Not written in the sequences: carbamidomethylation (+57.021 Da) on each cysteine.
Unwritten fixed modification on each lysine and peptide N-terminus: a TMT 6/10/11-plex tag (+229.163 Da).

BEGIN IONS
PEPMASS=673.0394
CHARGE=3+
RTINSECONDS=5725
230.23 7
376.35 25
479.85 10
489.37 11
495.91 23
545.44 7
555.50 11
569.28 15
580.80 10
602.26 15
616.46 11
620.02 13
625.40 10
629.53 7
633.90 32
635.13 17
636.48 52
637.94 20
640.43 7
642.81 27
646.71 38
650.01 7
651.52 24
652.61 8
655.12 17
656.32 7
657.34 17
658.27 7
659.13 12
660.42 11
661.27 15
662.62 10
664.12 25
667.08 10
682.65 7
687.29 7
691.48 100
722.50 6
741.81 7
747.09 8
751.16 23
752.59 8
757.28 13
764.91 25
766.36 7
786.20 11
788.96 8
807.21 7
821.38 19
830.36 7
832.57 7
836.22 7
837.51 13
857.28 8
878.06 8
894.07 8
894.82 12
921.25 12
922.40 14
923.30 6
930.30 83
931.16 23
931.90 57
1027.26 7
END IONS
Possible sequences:
  NCKEFEDFLK (99%)
Mods: only the fixed ones | Formula: C83[13C]12H148N17[15N]3O25S | Theoretical neutral mass: 2016.0959 Da | Mass error: +0.2 ppm | Share of listed intensity explained: 30% | Bonds covered: 7 of 9 | Organism: Homo sapiens | Measured neutral mass: 2016.096 Da | Order not shown by the fragments: C2-E4
Matched peaks: 376.35: y1, 489.37: y2, 495.91: b4^2, 569.28: b5^2, 633.90: b6^2, 636.48: y3, 667.08: parent-18^3, 691.48: b7^2, 764.91: b8^2, 821.38: b9^2, 837.51: y9^2

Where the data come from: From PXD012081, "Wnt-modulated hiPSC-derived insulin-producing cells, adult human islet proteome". Taxon: Homo sapiens. Sample details: run type: fraction series; material: hiPSC-derived pancreatic endocrine cells and adult pancreatic islets (mixed in TMT pool); extract: basic pH reversed-phase peptide fraction. Protease: trypsin. Instrument and fragmentation method: Orbitrap Fusion, CID. Fragment masses are of low resolution, good to about 0.5 m/z.